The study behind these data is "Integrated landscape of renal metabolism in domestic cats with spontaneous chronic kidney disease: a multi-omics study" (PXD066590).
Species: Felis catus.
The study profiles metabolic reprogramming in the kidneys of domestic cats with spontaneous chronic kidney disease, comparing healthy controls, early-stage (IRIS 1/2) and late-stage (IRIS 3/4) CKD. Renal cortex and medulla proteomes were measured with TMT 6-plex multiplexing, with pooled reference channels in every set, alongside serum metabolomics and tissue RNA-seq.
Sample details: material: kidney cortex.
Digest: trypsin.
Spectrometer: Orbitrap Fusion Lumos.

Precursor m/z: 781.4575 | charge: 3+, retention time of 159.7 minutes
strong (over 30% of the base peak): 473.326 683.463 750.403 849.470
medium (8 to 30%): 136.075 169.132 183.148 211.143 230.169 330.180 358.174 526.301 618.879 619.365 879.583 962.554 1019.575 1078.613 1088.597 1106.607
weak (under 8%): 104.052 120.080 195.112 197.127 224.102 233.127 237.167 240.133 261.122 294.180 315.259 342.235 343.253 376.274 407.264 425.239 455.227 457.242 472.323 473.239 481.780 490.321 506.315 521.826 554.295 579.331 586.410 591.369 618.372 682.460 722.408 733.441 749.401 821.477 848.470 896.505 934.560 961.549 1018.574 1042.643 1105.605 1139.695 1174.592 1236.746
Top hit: [+229.1629]-LFEMVLGSPPYPVPLPK[+229.1629] - 99%
Mods: a TMT 6/10/11-plex tag on the N-terminus and a TMT 6/10/11-plex tag on K17 | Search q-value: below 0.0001 | Species: Felis catus | Precursor neutral mass: 2341.351 Da | Order not fixed by the main ion series: P12-V13
Marked peaks:
- y1, 376.274
- y2, 473.326
- y2++, 237.167
- y3, 586.410
- y4, 683.463
- y4++, 342.235
- y6, 879.583
- y7, 1042.643
- y7++, 521.826
- y8, 1139.695
- y9, 1236.746
- y9++, 618.879
- b1, 343.253
- b2, 490.321
- b3, 619.365
- b4, 750.403
- b5, 849.470
- b6, 962.554
- b7, 1019.575
- b8, 1106.607
- b8-H2O, 1088.597
- a1, 315.259
- a3, 591.369
- a4, 722.408
- a5, 821.477
- a6, 934.560
- a8, 1078.613
- internal PV-CO, 169.132
- internal PL-CO, 183.148
- internal PP, 195.112
- internal PV, 197.127
- internal PL, 211.143
- internal PY-CO, 233.127
- internal PY, 261.122
- internal PVP, 294.180
- internal PPY, 358.174
- internal PVPL, 407.264
- internal PPYP, 455.227
- internal PYPV, 457.242
- internal EMVL, 473.239
- internal PPYPV, 554.295
- imm. M, 104.052
- imm. F, 120.080
- imm. Y, 136.075
- tag ion, 230.169